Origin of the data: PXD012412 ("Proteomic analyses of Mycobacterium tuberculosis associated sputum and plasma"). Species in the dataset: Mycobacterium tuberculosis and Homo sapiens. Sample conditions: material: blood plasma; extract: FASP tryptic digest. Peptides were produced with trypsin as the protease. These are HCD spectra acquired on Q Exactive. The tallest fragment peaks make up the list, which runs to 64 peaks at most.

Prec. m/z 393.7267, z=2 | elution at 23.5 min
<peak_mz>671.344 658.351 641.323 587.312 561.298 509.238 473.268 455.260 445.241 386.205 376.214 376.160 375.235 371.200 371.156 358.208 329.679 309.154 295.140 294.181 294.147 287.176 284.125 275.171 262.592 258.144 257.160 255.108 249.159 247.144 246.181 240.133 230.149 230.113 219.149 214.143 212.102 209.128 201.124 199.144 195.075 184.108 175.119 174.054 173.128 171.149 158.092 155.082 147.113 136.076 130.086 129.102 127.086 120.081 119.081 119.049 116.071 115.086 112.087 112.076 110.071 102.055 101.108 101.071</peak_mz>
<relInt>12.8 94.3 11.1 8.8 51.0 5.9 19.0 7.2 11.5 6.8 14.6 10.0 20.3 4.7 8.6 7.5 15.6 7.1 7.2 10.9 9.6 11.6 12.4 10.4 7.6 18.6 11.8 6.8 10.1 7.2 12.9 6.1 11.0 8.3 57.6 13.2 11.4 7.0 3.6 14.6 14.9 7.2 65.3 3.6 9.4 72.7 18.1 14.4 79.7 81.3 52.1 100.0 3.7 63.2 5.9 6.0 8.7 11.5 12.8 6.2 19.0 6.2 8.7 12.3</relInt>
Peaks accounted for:
ion	m/z
y1	175.119
y3	375.235
y5	561.298
y6	658.351
y6^2+	329.679
y1-NH3	158.092
y3-NH3	358.208
y6-NH3	641.323
b2-NH3	209.128
a1	101.108
PGE internal	284.125
PGES internal	371.156
E immonium	102.055
R-NH3 immonium	112.087
Call: KPGESLR, 98%
PTMs: none
Mass error: -0.9 ppm
Explained intensity: 27%
Bond coverage: 4 of 6
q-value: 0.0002
Species: Homo sapiens